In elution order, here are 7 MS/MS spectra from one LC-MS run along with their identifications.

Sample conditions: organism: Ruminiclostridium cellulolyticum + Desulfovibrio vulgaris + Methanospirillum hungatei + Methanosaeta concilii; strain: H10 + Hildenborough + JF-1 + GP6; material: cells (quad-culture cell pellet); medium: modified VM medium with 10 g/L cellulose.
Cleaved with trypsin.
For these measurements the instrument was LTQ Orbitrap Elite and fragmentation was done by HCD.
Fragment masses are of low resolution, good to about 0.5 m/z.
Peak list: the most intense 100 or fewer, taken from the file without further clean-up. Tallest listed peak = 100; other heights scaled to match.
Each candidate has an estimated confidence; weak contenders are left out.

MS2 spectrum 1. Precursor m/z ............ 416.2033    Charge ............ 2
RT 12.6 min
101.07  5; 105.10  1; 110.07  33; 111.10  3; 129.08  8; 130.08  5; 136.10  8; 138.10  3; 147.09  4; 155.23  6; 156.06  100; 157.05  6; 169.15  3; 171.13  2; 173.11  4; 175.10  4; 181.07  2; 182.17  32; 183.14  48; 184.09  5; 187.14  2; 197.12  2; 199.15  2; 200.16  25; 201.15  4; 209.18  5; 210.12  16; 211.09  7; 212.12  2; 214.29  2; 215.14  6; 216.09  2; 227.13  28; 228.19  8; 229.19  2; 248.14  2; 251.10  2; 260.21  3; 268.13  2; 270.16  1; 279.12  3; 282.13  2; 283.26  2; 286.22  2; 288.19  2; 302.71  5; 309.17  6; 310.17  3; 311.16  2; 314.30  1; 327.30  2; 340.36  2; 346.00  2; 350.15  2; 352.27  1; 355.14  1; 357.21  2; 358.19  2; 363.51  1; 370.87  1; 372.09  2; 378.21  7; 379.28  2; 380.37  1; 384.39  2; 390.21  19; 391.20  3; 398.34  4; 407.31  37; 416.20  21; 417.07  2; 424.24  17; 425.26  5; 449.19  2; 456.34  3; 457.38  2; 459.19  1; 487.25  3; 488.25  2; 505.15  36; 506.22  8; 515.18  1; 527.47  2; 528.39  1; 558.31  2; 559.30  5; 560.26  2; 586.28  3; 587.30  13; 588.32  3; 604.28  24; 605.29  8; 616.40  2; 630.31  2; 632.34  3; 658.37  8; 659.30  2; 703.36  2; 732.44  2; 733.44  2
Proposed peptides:
- QVVDYAH (firm, 99%)
What each peak is: y1 (156.06), y2 (227.13), y3 (390.21), y4 (505.15), y5 (604.28), y6 (703.36), b2 (228.19), y1-H2O (138.10), y4-H2O (487.25), y5-H2O (586.28), b2-H2O (210.12), b3-H2O (309.17), b4-H2O (424.24), b5-H2O (587.30), b6-H2O (658.37), a1 (101.07), a2 (200.16), prec-H2O^2+ (407.31), immonium H (110.07), immonium Y (136.10), y3 isotope (391.20), y4 isotope (506.22)

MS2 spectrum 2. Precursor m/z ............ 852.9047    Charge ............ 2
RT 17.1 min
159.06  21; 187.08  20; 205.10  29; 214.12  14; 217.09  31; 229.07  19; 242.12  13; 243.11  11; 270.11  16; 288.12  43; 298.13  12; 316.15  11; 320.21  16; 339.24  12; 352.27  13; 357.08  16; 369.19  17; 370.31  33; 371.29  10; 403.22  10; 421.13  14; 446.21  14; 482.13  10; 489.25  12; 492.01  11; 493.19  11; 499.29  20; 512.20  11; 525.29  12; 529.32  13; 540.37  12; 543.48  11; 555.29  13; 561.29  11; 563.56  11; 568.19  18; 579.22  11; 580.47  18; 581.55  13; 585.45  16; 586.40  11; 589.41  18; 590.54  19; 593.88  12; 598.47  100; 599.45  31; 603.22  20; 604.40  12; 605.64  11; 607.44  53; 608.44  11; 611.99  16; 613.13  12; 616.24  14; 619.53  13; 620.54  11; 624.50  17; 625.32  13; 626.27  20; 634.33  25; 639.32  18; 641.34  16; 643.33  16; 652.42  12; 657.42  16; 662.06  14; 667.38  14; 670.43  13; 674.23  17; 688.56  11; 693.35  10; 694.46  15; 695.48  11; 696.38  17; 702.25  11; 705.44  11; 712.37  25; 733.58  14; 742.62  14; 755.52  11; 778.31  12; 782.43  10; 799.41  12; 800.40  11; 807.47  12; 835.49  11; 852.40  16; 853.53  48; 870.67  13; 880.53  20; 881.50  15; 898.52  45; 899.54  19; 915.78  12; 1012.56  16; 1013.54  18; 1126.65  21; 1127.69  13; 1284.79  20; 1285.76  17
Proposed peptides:
- KQIEVNSVNNSATDAD (firm, 99%)
What each peak is: y2 (205.10), y3 (320.21), y4 (421.13), y6 (579.22), y7 (693.35), y8 (807.47), b3 (370.31), b4 (499.29), b5 (598.47), b6 (712.37), b7 (799.41), b8 (898.52), b9 (1012.56), b10 (1126.65), b11^2+ (607.44), b12 (1284.79), y2-H2O (187.08), y4-H2O (403.22), y6-H2O (561.29), b3-H2O (352.27), b5-H2O (580.47), b6-H2O (694.46), b7-NH3 (782.43), b8-H2O (880.53), b3 isotope (371.29), b5 isotope (599.45), b8 isotope (899.54), b10 isotope (1127.69), b12 isotope (1285.76)

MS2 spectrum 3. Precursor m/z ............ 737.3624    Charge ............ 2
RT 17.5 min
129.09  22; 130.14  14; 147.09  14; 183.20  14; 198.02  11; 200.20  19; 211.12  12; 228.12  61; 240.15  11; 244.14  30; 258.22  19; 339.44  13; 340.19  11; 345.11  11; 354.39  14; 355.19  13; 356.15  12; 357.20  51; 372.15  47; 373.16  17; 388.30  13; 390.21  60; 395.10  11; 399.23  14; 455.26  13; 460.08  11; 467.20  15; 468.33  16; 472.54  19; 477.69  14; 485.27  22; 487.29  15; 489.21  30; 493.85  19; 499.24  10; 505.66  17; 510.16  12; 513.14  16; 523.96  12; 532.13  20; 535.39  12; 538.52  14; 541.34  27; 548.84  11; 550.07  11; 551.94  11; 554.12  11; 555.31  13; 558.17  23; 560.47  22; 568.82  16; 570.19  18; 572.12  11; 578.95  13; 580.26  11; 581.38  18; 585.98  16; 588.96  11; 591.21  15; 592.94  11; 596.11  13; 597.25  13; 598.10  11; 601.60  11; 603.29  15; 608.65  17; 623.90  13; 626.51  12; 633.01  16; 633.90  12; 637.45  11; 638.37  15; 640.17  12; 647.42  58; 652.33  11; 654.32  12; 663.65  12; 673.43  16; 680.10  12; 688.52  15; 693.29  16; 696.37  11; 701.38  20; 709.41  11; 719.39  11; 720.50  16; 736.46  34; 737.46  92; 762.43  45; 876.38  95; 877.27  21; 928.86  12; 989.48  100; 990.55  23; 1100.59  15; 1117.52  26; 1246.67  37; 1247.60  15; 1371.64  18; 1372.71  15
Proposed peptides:
- INEQLNDSAVNEK (firm, 99%)
What each peak is: y1 (147.09), y3 (390.21), y4 (489.21), y6 (647.42), y7 (762.43), y8 (876.38), y9 (989.48), y10 (1117.52), y11 (1246.67), y11^2+ (623.90), b2 (228.12), b3 (357.20), b4 (485.27), y1-H2O (129.09), b2-NH3 (211.12), b3-NH3 (340.19), b4-H2O (467.20), b5-H2O (580.26), b5-NH3 (581.38), a2 (200.20), y8 isotope (877.27), y9 isotope (990.55), y11 isotope (1247.60)

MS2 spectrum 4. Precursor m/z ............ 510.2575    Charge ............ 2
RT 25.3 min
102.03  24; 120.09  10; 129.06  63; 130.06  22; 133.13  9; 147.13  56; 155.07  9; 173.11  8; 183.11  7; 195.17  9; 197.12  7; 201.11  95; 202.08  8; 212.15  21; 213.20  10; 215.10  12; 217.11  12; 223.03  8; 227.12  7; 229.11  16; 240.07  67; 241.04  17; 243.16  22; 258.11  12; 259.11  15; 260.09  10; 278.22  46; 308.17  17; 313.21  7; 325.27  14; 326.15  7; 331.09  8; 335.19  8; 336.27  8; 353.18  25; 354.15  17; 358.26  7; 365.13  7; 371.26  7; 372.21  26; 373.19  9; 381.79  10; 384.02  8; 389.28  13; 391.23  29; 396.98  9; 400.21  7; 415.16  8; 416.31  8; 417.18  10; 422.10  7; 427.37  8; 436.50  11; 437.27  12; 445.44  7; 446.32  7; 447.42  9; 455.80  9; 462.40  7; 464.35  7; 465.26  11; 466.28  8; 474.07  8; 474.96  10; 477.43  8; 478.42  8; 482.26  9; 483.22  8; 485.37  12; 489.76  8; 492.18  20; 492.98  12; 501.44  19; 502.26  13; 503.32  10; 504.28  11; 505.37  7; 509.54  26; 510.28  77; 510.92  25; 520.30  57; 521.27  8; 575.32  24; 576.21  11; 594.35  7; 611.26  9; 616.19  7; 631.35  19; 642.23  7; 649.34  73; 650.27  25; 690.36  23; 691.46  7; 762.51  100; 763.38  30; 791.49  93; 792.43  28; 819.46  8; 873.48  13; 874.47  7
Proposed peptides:
- EQLEEIMK (firm, 98%)
What each peak is: y1 (147.13), y2 (278.22), y3 (391.23), y4 (520.30), y5 (649.34), y5^2+ (325.27), y6 (762.51), y6^2+ (381.79), b2 (258.11), b3 (371.26), y1-H2O (129.06), y5-H2O (631.35), b2-H2O (240.07), b3-H2O (353.18), b4-H2O (482.26), b5-H2O (611.26), a1 (102.03), b7 or y7-NH3 (873.48), prec-H2O^2+ (501.44), y4 isotope (521.27), y5 isotope (650.27), y6 isotope (763.38)

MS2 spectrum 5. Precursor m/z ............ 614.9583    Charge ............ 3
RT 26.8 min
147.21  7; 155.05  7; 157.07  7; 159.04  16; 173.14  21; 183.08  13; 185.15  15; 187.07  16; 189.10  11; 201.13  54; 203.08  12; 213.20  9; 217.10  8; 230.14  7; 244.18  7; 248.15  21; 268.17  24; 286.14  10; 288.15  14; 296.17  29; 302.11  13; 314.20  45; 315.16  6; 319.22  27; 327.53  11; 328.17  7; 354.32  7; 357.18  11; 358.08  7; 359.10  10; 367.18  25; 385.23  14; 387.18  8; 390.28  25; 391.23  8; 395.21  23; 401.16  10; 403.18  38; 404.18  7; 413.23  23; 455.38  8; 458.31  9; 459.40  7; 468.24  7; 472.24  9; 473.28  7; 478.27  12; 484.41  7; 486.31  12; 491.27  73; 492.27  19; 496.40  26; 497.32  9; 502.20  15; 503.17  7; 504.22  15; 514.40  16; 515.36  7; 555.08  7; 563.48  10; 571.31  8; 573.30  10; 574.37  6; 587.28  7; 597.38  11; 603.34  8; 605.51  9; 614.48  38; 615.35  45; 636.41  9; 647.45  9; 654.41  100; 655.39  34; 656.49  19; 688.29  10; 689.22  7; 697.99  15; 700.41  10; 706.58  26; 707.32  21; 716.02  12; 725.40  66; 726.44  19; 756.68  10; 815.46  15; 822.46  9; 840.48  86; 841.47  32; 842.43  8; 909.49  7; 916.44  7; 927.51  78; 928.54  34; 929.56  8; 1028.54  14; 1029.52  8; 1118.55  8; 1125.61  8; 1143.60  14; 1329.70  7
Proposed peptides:
- EAIVTGEN(deam)TSDAYTAATK (good, 95%)
What each peak is: y1 (147.21), y2 (248.15), y3 (319.22), y4 (390.28), y5 (491.27), y6 (654.41), y7 (725.40), y8 (840.48), y9 (927.51), y10 (1028.54), y11 (1143.60), y13 (1329.70), y14^2+ (716.02), b2 (201.13), b3 (314.20), b4 (413.23), b5 (514.40), b6 (571.31), b7 (700.41), b8 (815.46), b9 (916.44), b10^2+ (502.20), b11 (1118.55), y2-H2O (230.14), y6-H2O (636.41), y9-H2O (909.49), y9-H2O^2+ (455.38), y11-H2O (1125.61), y11-H2O^2+ (563.48), b2-H2O (183.08), b3-H2O (296.17), b4-H2O (395.21), b5-H2O (496.40), a2 (173.14), a4 (385.23), a5 (486.31), a3 or b6^2+ (286.14), y4 isotope (391.23), y5 isotope (492.27), b5-H2O isotope (497.32), b5 isotope (515.36), y6 isotope (655.39), y7 isotope (726.44), y8 isotope (841.47), y9 isotope (928.54), y10 isotope (1029.52)

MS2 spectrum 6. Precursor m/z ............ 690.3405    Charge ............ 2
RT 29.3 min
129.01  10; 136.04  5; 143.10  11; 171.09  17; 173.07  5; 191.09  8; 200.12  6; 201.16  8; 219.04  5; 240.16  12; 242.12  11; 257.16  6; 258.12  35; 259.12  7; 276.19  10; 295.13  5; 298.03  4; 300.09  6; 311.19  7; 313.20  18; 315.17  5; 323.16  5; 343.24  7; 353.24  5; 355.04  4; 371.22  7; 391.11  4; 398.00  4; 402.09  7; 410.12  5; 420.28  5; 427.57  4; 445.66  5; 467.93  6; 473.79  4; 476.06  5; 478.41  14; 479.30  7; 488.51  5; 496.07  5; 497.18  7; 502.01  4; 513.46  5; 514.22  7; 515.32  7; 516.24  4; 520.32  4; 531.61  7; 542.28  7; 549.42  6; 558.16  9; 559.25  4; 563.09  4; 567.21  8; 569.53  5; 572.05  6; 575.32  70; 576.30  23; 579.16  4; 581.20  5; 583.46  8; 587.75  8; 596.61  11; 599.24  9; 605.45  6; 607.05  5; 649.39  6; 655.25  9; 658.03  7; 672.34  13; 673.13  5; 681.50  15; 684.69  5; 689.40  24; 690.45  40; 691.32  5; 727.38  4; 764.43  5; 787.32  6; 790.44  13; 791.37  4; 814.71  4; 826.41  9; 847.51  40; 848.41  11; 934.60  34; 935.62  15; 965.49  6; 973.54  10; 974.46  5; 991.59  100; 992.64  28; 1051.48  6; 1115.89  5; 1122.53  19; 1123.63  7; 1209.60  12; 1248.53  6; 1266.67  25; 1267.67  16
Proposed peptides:
- IGSMGSGTNPGRVF (firm, 99%)
What each peak is: y4 (478.41), y5 (575.32), y7 (790.44), y8 (847.51), y9 (934.60), y10 (991.59), y11 (1122.53), y12 (1209.60), y13 (1266.67), b2 (171.09), b3 (258.12), y6-NH3 (672.34), y10-H2O (973.54), y13-H2O (1248.53), b3-H2O (240.16), b4-H2O (371.22), b9-H2O (787.32), a2 (143.10), prec-H2O^2+ (681.50), y5 isotope (576.30), y7 isotope (791.37), y8 isotope (848.41), y9 isotope (935.62), y10 isotope (992.64), y11 isotope (1123.63), y13 isotope (1267.67)

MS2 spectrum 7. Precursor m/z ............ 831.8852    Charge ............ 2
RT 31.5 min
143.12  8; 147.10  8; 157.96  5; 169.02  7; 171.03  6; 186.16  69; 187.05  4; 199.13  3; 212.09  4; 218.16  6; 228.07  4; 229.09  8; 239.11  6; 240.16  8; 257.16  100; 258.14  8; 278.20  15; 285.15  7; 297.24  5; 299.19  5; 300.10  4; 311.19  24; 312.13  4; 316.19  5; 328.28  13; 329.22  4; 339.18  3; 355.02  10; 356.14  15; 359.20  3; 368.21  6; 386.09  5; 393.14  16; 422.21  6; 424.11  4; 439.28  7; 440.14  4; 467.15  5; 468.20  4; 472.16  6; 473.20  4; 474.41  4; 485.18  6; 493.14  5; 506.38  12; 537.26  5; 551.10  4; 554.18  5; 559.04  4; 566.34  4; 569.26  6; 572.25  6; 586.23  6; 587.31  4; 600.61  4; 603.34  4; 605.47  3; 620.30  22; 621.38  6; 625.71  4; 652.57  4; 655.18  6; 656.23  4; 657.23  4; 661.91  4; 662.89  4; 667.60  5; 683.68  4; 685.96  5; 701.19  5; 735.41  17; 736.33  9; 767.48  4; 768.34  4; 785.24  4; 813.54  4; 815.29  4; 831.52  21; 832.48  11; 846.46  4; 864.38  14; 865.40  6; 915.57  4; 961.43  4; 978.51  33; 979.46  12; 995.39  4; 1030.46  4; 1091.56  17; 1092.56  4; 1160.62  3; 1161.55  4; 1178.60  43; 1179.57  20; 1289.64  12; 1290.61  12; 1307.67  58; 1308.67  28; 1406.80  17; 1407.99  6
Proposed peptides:
- ANAVESLNQ(deam)DNLDMK (good, 90%)
- ANAVESLNQDN(deam)LDMK (speculative, 10%)
What each peak is (top candidate): y1 (147.10), y2 (278.20), y3 (393.14), y4 (506.38), y5 (620.30), y6 (735.41), y7 (864.38), y8 (978.51), y9 (1091.56), y10 (1178.60), y11 (1307.67), y12 (1406.80), b2 (186.16), b3 (257.16), b4 (356.14), b6 (572.25), y5-NH3 (603.34), y7-H2O (846.46), y8-NH3 (961.43), y10-H2O (1160.62), y10-NH3 (1161.55), y11-H2O (1289.64), y11-NH3 (1290.61), b2-NH3 (169.02), b3-H2O (239.11), b3-NH3 (240.16), b4-NH3 (339.18), a3 (229.09), a4 (328.28), y5 isotope (621.38), y6 isotope (736.33), y7 isotope (865.40), y8 isotope (979.46), y9 isotope (1092.56), y10 isotope (1179.57), y11 isotope (1308.67), y12 isotope (1407.99)